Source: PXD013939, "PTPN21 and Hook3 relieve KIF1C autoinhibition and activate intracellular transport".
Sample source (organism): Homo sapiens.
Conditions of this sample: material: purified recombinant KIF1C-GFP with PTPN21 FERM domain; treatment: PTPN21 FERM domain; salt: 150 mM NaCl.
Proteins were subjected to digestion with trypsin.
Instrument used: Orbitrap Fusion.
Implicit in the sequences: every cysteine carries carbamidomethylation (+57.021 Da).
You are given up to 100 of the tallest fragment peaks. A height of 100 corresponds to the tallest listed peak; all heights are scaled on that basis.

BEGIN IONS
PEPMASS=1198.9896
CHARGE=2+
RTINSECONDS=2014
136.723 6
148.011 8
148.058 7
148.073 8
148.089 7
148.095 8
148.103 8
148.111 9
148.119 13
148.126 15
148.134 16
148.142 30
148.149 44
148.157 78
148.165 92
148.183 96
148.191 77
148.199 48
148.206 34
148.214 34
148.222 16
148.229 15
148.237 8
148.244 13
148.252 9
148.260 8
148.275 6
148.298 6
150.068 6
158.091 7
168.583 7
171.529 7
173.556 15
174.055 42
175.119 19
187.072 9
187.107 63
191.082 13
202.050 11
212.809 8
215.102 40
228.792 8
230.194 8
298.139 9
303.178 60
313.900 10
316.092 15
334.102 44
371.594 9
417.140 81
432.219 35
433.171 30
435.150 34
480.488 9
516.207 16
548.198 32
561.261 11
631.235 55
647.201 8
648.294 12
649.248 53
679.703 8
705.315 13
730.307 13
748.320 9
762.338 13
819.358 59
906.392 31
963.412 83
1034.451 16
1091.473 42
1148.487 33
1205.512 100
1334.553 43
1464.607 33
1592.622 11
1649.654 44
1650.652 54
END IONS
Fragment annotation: y1 +R at 175.119 | y3 +GA at 303.178 | y4 +E at 432.219 | y5 +E at 561.261 | y6 +S at 648.294 | y7 +G at 705.315 | y8 +G at 762.338 | y9 +G at 819.358 | y10 +S at 906.392 | y11 +G at 963.412 | y12 +A at 1034.451 | y13 +G at 1091.473 | y14 +G at 1148.487 | y15 +G at 1205.512 | y16 +E at 1334.553 | y19 +GEE at 1649.654 | b2 +DV at 215.102 | b3 +W[Dioxidation] at 433.171 | b4 +D at 548.198 | b5 +T at 649.248 | b6 +V at 748.320 | y1-17 at 158.091 | b5-18 at 631.235 | b6-18 at 730.307 | a2 at 187.107 | int. GE at 187.072 | int. W[Dioxidation]D at 334.102 | int. W[Dioxidation]DT-18 at 417.140 | int. W[Dioxidation]DT at 435.150 | y19 iso1 at 1650.652
Leading candidate: DVW[Dioxidation]DTVGEEEGGGAGSGGGSEEGAR 90%
Modified residues: dioxidation on W3
Chemical formula: C94H141N29O45
Calculated mass: 2395.9636 Da
Intensity explained: 54%
Cleavages seen: 20 of 24
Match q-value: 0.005
From protein: Kinesin-like protein KIF1C (KIF1C, O43896)
Residues: 802-826
Taxon: Homo sapiens
Neutral mass: 2395.965 Da
Order not shown by the fragments: D1-V2, G7-E9, G23-A24